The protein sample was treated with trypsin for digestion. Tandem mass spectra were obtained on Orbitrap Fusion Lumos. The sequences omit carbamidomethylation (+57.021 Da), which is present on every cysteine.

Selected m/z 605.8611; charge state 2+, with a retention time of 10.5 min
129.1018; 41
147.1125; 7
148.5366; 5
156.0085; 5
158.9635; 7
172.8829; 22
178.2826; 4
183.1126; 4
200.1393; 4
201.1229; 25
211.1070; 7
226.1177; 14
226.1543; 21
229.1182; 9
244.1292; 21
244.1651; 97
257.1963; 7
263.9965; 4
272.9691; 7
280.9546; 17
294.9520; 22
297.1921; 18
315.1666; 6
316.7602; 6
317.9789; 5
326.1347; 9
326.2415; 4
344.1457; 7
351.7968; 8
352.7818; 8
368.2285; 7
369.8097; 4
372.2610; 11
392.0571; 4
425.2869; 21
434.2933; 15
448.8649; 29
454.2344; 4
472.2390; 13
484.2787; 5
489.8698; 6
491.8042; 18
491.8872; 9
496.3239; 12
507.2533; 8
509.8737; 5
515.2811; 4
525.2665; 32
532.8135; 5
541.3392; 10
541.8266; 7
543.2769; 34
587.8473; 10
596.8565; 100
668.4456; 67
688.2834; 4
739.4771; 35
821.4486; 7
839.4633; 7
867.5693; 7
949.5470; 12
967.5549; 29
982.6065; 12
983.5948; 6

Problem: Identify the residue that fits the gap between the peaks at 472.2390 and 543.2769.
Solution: The match is alanine (A): gap 71.0379, residue mass 71.0371.

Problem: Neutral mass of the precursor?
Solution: Multiplying (m/z − 1.00728) by 2 gives a neutral mass of 1209.708 Da.

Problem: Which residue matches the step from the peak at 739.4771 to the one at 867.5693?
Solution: The residue matching the gap of 128.0922 is lysine (K), residue mass 128.0950.

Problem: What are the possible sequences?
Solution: EVDKAPAKKPK
Probability: 0.99
Also possible: nothing close

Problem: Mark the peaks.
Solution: 129.10 -> y1-H2O, 147.11 -> y1, 200.14 -> KA internal, 201.12 -> a2, 211.11 -> b2-H2O, 226.15 -> y2-H2O, 229.12 -> b2, 244.13 -> DK internal, 244.17 -> y2, 257.20 -> KK internal, 297.19 -> KAP internal, 315.17 -> DKA internal, 326.13 -> b3-H2O, 344.15 -> b3, 368.23 -> KAPA internal, 372.26 -> y3, 425.29 -> PAKK internal, 434.29 -> y8++, 454.23 -> b4-H2O, 472.24 -> b4, 484.28 -> b9++, 491.80 -> y9++, 515.28 -> a5, 525.27 -> b5-H2O, 532.81 -> b10++, 541.34 -> y10++, 543.28 -> b5, 596.86 -> p-H2O++, 668.45 -> y6, 739.48 -> y7, 821.45 -> b8-H2O, 839.46 -> b8, 867.57 -> y8, 949.55 -> b9-H2O, 967.55 -> b9, 982.61 -> y9

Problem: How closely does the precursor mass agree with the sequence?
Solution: We calculate m/z 605.8613, so the error is -0.4 ppm.

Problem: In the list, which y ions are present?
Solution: y1, y2, y3, y6, y7, y8, y9 and y10.

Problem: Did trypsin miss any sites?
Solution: missed=2; after K4 and K8.

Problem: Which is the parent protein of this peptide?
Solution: Protein B4 (b4, P15308), residues 213 to 223 (other genes whose proteins hold it: 2).